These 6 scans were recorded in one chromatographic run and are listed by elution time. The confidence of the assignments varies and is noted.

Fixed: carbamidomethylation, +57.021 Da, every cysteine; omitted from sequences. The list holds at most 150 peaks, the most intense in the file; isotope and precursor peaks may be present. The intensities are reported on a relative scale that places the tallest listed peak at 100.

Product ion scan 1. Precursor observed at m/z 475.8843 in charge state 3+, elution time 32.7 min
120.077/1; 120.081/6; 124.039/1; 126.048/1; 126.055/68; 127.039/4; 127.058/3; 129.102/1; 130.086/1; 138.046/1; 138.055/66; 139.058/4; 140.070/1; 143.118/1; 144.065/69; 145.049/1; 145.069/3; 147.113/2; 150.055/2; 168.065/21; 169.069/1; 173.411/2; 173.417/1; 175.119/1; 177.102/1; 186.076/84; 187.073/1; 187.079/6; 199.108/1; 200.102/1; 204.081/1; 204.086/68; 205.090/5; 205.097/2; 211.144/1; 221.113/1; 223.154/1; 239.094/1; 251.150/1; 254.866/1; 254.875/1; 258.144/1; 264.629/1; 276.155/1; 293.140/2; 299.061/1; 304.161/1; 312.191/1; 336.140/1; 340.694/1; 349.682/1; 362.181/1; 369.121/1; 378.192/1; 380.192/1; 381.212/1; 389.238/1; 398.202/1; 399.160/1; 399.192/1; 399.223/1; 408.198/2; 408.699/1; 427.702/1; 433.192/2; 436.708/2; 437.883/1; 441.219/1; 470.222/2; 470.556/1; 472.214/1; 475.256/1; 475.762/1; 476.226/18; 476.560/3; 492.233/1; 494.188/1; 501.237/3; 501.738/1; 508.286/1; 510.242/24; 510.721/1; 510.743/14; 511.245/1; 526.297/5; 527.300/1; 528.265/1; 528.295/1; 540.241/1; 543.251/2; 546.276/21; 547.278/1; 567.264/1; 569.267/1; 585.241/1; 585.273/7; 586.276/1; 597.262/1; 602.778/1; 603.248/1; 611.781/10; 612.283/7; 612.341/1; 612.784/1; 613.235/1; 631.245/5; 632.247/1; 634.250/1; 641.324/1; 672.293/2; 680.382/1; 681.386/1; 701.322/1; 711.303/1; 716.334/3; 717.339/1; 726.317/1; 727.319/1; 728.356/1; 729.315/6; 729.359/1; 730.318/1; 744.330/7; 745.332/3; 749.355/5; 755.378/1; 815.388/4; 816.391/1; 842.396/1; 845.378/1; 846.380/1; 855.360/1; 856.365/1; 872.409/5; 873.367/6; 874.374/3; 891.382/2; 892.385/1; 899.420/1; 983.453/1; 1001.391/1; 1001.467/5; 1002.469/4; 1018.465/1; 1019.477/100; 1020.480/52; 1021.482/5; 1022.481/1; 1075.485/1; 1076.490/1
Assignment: FGSSDHLEK with O-linked sugar of composition HexNAc2 (+406.159 Da); the site is not settled
Estimated confidence: probable
Peak annotations: 147.113 -> y1, 276.155 -> y2, 389.238 -> y3, 526.297 -> y4, 641.324 -> y5, 728.356 -> y6, 815.388 -> y7, 408.198 -> y7^2+, 872.409 -> y8, 436.708 -> y8^2+, 205.097 -> b2, 631.245 -> b6, 744.330 -> b7, 873.367 -> b8, 129.102 -> y1-18, 258.144 -> y2-18, 508.286 -> y4-18, 613.235 -> b6-18, 726.317 -> b7-18, 177.102 -> a2, 603.248 -> a6, 716.334 -> a7, 845.378 -> a8, 138.055 -> HexNAc fragment, 144.065 -> HexNAc fragment, 168.065 -> HexNAc-2H2O, 186.076 -> HexNAc-H2O, 204.086 -> HexNAc, 510.242 -> Y0^2+, 611.781 -> Y1^2+, 1019.477 -> Y0, 223.154 -> int(HL-28), 251.150 -> int(HL), 362.181 -> int(HLE-18), 380.192 -> int(HLE), 120.081 -> Imm-F, 139.058 -> HexNAc fragment iso1, 145.069 -> HexNAc fragment iso1, 169.069 -> HexNAc-2H2O iso1, 187.079 -> HexNAc-H2O iso1, 205.090 -> HexNAc iso1, 408.699 -> y7^2+ iso1, 510.743 -> Y0^2+ iso1, 511.245 -> Y0^2+ iso2, 527.300 -> y4 iso1, 612.283 -> Y1^2+ iso1, 612.784 -> Y1^2+ iso2, 632.247 -> b6 iso1, 717.339 -> a7 iso1, 727.319 -> b7-18 iso1, 729.359 -> y6 iso1, 745.332 -> b7 iso1, 816.391 -> y7 iso1, 846.380 -> a8 iso1, 874.374 -> b8 iso1, 1020.480 -> Y0 iso1, 1021.482 -> Y0 iso2, 1022.481 -> Y0 iso3

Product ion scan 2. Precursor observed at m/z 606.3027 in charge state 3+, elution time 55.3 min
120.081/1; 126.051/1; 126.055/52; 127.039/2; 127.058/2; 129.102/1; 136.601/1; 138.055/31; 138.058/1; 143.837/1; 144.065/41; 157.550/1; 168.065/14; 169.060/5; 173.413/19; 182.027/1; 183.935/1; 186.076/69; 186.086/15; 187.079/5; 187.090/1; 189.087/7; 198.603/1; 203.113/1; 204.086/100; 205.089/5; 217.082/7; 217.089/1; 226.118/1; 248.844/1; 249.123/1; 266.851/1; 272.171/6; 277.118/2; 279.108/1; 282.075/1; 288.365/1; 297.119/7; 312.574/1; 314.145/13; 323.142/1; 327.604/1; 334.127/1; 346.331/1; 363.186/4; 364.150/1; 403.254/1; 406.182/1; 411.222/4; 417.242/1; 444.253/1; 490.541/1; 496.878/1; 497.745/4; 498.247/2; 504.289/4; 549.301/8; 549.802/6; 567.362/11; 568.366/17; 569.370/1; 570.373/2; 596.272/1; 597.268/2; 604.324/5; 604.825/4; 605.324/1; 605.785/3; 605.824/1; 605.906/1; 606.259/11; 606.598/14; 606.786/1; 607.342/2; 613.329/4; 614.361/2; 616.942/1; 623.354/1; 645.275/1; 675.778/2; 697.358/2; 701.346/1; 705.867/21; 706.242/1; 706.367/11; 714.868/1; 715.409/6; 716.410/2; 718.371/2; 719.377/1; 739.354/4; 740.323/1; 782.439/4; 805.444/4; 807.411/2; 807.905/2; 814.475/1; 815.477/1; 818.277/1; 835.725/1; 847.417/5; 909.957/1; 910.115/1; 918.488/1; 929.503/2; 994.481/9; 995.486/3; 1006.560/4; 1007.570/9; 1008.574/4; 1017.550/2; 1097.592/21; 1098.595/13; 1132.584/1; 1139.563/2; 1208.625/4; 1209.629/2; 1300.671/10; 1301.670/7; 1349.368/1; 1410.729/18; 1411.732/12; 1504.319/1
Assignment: GQQPADVTGTALPR and O-linked sugar of composition HexNAc2 (+406.159 Da), position not fixed by the fragments
Estimated confidence: probable
Peak annotations: 272.171 -> y2, 614.361 -> y6, 715.409 -> y7, 814.475 -> y8, 929.503 -> y9, 1097.592 -> y11, 549.301 -> y11^2+, 613.329 -> y12^2+, 186.086 -> b2, 314.145 -> b3, 1139.563 -> b12, 1208.625 -> y12-17, 604.324 -> y12-18^2+, 169.060 -> b2-17, 297.119 -> b3-17, 138.055 -> HexNAc fragment, 144.065 -> HexNAc fragment, 168.065 -> HexNAc-2H2O, 186.076 -> HexNAc-H2O, 204.086 -> HexNAc, 705.867 -> Y0^2+, 807.411 -> Y1^2+, 1410.729 -> Y0, 226.118 -> int(QP), 187.079 -> HexNAc-H2O iso1, 187.090 -> b2 iso1, 205.089 -> HexNAc iso1, 549.802 -> y11^2+ iso1, 604.825 -> y12-18^2+ iso1, 605.324 -> y12-18^2+ iso2, 605.824 -> y12-18^2+ iso3, 706.367 -> Y0^2+ iso1, 716.410 -> y7 iso1, 815.477 -> y8 iso1, 1098.595 -> y11 iso1, 1209.629 -> y12-17 iso1, 1411.732 -> Y0 iso1

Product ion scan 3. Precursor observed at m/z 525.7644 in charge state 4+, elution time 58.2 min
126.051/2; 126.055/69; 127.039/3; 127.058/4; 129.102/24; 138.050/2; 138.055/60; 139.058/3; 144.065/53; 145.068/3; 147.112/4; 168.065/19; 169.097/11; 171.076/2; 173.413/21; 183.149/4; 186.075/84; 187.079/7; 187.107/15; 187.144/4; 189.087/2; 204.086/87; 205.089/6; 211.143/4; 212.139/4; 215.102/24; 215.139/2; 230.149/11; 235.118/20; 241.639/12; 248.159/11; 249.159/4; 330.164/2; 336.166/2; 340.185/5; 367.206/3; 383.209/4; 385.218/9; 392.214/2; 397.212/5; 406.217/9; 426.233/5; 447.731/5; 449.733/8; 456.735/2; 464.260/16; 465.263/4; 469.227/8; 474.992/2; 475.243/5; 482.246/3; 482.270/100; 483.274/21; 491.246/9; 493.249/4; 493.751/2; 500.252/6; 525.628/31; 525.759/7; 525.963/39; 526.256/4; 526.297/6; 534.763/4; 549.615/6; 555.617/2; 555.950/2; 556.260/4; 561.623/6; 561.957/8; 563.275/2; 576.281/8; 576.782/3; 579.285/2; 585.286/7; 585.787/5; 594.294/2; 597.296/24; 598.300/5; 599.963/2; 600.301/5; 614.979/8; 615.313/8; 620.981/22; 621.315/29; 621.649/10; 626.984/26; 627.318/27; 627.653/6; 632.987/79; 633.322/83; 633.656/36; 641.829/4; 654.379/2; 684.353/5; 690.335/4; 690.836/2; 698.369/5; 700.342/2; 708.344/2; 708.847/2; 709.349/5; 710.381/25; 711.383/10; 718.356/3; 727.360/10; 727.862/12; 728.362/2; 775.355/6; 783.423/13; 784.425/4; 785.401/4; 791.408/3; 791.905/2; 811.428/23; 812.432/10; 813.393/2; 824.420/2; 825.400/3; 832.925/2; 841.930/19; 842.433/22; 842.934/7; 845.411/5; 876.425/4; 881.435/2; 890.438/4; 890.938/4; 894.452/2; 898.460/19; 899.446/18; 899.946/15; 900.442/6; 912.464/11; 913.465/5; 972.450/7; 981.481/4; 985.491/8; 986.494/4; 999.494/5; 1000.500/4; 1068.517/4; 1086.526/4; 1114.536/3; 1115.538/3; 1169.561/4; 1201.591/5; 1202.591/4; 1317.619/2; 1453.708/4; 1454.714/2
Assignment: VDTKPLEESSTLDPHTK, carrying O-linked sugar of composition HexNAc1 (+203.079 Da) at an undetermined site
Estimated confidence: probable
Peak annotations: 147.112 -> y1, 248.159 -> y2, 385.218 -> y3, 482.270 -> y4, 241.639 -> y4^2+, 597.296 -> y5, 710.381 -> y6, 811.428 -> y7, 406.217 -> y7^2+, 898.460 -> y8, 449.733 -> y8^2+, 985.491 -> y9, 493.249 -> y9^2+, 1114.536 -> y10, 1453.708 -> y13, 727.360 -> y13^2+, 791.408 -> y14^2+, 841.930 -> y15^2+, 561.623 -> y15^3+, 899.446 -> y16^2+, 215.102 -> b2, 783.423 -> b7, 912.464 -> b8, 999.494 -> b9, 500.252 -> b9^2+, 1086.526 -> b10, 594.294 -> b11^2+, 708.344 -> b13^2+, 825.400 -> b15^2+, 129.102 -> y1-18, 230.149 -> y2-18, 367.206 -> y3-18, 464.260 -> y4-18, 579.285 -> y5-18, 397.212 -> y7-18^2+, 881.435 -> y8-17, 718.356 -> y13-18^2+, 890.438 -> y16-18^2+, 426.233 -> b4-18, 383.209 -> b7-18^2+, 447.731 -> b8-18^2+, 981.481 -> b9-18, 491.246 -> b9-18^2+, 1068.517 -> b10-18, 534.763 -> b10-18^2+, 1169.561 -> b11-18, 585.286 -> b11-18^2+, 641.829 -> b12-18^2+, 187.107 -> a2, 138.055 -> HexNAc fragment, 144.065 -> HexNAc fragment, 168.065 -> HexNAc-2H2O, 186.075 -> HexNAc-H2O, 204.086 -> HexNAc, 474.992 -> Y0^4+, 632.987 -> Y0^3+, 525.759 -> parent^4+, 171.076 -> int(ST-18), 183.149 -> int(PL-28), 187.144 -> int(TL-28), 189.087 -> int(ST), 211.143 -> int(PL), 215.139 -> int(TL), 235.118 -> int(PH), 330.164 -> int(TLD), 336.166 -> int(PHT), 340.185 -> int(PLE), 469.227 -> int(PLEE), 556.260 -> int(PLEES), 139.058 -> HexNAc fragment iso1, 145.068 -> HexNAc fragment iso1, 187.079 -> HexNAc-H2O iso1, 205.089 -> HexNAc iso1, 465.263 -> y4-18 iso1, 483.274 -> y4 iso1, 493.751 -> y9^2+ iso1, 561.957 -> y15^3+ iso1, 585.787 -> b11-18^2+ iso1, 598.300 -> y5 iso1, 633.322 -> Y0^3+ iso1, 633.656 -> Y0^3+ iso2, 708.847 -> b13^2+ iso1, 711.383 -> y6 iso1, 727.862 -> y13^2+ iso1, 728.362 -> y13^2+ iso2, 784.425 -> b7 iso1, 791.905 -> y14^2+ iso1, 812.432 -> y7 iso1, 842.433 -> y15^2+ iso1, 842.934 -> y15^2+ iso2, 890.938 -> y16-18^2+ iso1, 899.946 -> y16^2+ iso1, 900.442 -> y16^2+ iso2, 913.465 -> b8 iso1, 986.494 -> y9 iso1, 1000.500 -> b9 iso1, 1115.538 -> y10 iso1, 1454.714 -> y13 iso1

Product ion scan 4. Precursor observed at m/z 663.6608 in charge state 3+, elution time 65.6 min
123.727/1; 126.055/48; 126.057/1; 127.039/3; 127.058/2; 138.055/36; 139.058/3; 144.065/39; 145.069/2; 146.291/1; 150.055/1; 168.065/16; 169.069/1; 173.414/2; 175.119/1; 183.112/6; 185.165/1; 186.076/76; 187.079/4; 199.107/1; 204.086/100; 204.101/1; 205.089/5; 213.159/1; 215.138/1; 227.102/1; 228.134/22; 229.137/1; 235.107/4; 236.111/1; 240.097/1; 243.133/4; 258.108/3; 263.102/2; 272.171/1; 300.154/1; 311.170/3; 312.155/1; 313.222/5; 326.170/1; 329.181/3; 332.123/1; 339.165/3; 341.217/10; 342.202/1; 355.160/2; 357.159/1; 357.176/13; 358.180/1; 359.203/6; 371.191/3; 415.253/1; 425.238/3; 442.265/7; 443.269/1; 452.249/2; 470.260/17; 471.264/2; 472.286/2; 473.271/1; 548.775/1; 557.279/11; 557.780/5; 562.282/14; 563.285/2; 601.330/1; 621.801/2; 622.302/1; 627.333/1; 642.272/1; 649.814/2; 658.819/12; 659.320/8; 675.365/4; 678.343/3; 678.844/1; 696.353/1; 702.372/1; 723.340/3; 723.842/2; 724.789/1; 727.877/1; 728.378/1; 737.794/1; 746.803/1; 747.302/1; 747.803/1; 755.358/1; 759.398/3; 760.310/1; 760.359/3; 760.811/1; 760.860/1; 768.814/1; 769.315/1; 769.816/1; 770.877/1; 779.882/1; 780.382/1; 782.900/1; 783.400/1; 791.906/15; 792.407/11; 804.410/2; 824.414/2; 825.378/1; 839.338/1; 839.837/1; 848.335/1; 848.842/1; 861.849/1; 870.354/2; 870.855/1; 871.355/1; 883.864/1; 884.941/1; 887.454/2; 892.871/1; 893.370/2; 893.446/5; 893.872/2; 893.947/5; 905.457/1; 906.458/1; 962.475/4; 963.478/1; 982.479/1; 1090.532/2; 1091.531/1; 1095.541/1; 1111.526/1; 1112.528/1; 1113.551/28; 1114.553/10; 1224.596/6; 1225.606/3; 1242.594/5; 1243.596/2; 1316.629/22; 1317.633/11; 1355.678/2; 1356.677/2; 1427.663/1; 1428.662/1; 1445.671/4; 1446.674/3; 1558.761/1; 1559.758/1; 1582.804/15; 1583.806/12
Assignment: GAVIEPEQGTELPSR with O-linked sugar of composition HexNAc2 (+406.159 Da); the site is not settled
Estimated confidence: probable
Peak annotations: 359.203 -> y3, 472.286 -> y4, 759.398 -> y7, 887.454 -> y8, 1113.551 -> y10, 557.279 -> y10^2+, 1242.594 -> y11, 621.801 -> y11^2+, 1355.678 -> y12, 678.343 -> y12^2+, 727.877 -> y13^2+, 228.134 -> b3, 341.217 -> b4, 470.260 -> b5, 824.414 -> b8, 1111.526 -> b11, 452.249 -> b5-18, 313.222 -> a4, 442.265 -> a5, 138.055 -> HexNAc fragment, 144.065 -> HexNAc fragment, 168.065 -> HexNAc-2H2O, 186.076 -> HexNAc-H2O, 204.086 -> HexNAc, 791.906 -> Y0^2+, 893.446 -> Y1^2+, 1582.804 -> Y0, 185.165 -> int(VI-28), 199.107 -> int(EP-28), 213.159 -> int(VI), 215.138 -> int(IE-28), 227.102 -> int(EP), 240.097 -> int(EQ-18), 243.133 -> int(IE), 258.108 -> int(EQ), 342.202 -> int(VIE), 355.160 -> int(PEQ), 642.272 -> int(PEQGTE), 139.058 -> HexNAc fragment iso1, 145.069 -> HexNAc fragment iso1, 169.069 -> HexNAc-2H2O iso1, 187.079 -> HexNAc-H2O iso1, 205.089 -> HexNAc iso1, 229.137 -> b3 iso1, 443.269 -> a5 iso1, 471.264 -> b5 iso1, 557.780 -> y10^2+ iso1, 622.302 -> y11^2+ iso1, 678.844 -> y12^2+ iso1, 728.378 -> y13^2+ iso1, 792.407 -> Y0^2+ iso1, 893.947 -> Y1^2+ iso1, 1112.528 -> b11 iso1, 1114.553 -> y10 iso1, 1243.596 -> y11 iso1, 1356.677 -> y12 iso1, 1583.806 -> Y0 iso1

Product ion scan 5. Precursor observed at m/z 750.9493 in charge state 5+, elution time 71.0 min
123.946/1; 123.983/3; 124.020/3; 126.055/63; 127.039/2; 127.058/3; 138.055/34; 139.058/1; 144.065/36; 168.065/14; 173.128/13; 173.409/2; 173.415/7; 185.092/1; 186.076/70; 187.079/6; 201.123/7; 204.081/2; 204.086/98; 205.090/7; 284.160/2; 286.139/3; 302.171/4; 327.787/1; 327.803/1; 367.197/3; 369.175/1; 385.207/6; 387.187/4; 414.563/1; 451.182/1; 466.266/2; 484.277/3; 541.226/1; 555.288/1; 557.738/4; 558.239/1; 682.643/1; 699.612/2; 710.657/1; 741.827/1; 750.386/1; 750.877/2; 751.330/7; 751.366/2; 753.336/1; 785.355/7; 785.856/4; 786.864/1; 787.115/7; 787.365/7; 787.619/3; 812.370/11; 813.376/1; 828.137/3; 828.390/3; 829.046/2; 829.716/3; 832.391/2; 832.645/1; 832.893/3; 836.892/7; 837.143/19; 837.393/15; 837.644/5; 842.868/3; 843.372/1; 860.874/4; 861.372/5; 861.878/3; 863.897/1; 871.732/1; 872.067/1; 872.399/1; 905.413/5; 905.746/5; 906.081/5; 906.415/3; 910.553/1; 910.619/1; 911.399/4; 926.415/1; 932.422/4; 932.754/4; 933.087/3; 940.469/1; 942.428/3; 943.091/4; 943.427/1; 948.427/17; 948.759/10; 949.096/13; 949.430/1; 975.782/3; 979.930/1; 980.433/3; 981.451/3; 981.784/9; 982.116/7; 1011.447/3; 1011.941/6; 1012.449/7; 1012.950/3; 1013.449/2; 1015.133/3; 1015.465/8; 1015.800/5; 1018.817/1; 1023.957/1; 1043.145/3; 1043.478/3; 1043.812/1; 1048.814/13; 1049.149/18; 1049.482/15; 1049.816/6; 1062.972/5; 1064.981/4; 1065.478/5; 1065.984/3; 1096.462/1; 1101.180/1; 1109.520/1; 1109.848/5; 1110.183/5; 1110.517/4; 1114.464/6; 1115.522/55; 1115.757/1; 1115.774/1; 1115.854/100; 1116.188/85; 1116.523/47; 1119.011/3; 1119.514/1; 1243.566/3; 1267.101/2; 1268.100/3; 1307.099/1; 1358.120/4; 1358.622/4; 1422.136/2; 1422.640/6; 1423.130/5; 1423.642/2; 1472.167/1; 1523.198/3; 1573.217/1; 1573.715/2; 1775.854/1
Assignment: TVTTVETQNLEGLHHDGQFCHKPCPPGER with O-linked sugar of composition HexNAc2 (+406.159 Da); the site is not settled
Estimated confidence: probable
Peak annotations: 555.288 -> y5, 812.370 -> y7, 940.469 -> y8, 785.355 -> y13^2+, 842.868 -> y14^2+, 911.399 -> y15^2+, 979.930 -> y16^2+, 1064.981 -> y18^2+, 753.336 -> y19^3+, 829.046 -> y21^3+, 1307.099 -> y22^2+, 871.732 -> y22^3+, 905.413 -> y23^3+, 1422.136 -> y24^2+, 948.427 -> y24^3+, 981.451 -> y25^3+, 1015.133 -> y26^3+, 1048.814 -> y27^3+, 201.123 -> b2, 302.171 -> b3, 1775.854 -> b16, 1267.101 -> b22^2+, 284.160 -> b3-18, 385.207 -> b4-18, 484.277 -> b5-18, 173.128 -> a2, 138.055 -> HexNAc fragment, 144.065 -> HexNAc fragment, 168.065 -> HexNAc-2H2O, 186.076 -> HexNAc-H2O, 204.086 -> HexNAc, 836.892 -> Y0^4+, 1115.522 -> Y0^3+, 139.058 -> HexNAc fragment iso1, 187.079 -> HexNAc-H2O iso1, 205.090 -> HexNAc iso1, 785.856 -> y13^2+ iso1, 813.376 -> y7 iso1, 837.143 -> Y0^4+ iso1, 837.393 -> Y0^4+ iso2, 837.644 -> Y0^4+ iso3, 843.372 -> y14^2+ iso1, 872.067 -> y22^3+ iso1, 872.399 -> y22^3+ iso2, 905.746 -> y23^3+ iso1, 906.081 -> y23^3+ iso2, 906.415 -> y23^3+ iso3, 948.759 -> y24^3+ iso1, 949.096 -> y24^3+ iso2, 949.430 -> y24^3+ iso3, 981.784 -> y25^3+ iso1, 982.116 -> y25^3+ iso2, 1015.465 -> y26^3+ iso1, 1015.800 -> y26^3+ iso2, 1049.149 -> y27^3+ iso1, 1049.482 -> y27^3+ iso2, 1049.816 -> y27^3+ iso3, 1065.478 -> y18^2+ iso1, 1065.984 -> y18^2+ iso2, 1115.854 -> Y0^3+ iso1, 1116.188 -> Y0^3+ iso2, 1116.523 -> Y0^3+ iso3

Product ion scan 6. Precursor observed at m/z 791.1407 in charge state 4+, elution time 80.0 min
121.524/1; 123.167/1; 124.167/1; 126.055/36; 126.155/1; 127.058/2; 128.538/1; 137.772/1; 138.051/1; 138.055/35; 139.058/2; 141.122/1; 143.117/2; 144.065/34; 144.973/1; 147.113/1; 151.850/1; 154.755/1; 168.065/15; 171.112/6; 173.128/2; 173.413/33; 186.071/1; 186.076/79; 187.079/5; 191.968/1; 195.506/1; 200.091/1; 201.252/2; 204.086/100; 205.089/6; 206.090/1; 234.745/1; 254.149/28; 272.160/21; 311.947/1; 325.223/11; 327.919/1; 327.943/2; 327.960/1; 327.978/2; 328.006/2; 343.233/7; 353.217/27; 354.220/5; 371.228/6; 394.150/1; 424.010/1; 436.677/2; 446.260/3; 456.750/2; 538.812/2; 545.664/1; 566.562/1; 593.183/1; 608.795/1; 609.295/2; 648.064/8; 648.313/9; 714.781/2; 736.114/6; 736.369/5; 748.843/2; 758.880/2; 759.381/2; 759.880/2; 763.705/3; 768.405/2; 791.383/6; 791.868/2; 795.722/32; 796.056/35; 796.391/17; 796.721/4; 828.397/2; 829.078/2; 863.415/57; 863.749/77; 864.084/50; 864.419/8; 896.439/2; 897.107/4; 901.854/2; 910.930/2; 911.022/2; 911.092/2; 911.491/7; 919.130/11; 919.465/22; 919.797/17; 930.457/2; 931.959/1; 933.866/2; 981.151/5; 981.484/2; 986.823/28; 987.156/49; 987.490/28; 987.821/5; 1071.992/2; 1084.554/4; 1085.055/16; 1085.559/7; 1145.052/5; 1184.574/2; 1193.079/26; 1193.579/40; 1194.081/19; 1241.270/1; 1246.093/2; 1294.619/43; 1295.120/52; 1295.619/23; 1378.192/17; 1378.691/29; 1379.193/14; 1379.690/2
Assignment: unknown

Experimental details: The sample material stems from Homo sapiens. Serum digested with trypsin after RapiGest, reduction and alkylation; C18 cleanup; neuraminidase desialylation; Jacalin lectin weak affinity chromatography for T/Tn glycopeptides; high-pH fractionation; Orbitrap Fusion HCD DDA. Sample conditions: material: cells; extract: tryptic digest, VVA lectin enrichment (Tn glycopeptides). Proteolytic enzyme: trypsin. Instrument and fragmentation method: Orbitrap Fusion, HCD.